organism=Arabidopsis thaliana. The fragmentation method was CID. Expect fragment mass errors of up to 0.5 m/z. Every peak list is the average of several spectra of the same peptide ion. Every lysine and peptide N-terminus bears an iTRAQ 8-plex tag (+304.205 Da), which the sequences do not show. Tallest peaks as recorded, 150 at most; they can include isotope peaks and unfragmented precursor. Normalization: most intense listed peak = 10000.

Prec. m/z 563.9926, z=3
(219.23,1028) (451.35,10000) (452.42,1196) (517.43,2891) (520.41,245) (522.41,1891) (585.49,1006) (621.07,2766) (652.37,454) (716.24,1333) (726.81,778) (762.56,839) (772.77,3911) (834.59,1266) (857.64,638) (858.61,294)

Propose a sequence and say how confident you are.
LVTSGAYDGAK, probability 0.99

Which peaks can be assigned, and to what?
y1 451.35, y1 M+1 452.42, b2 517.43, y2 522.41, b5 762.56, y5 857.64, y5 M+1 858.61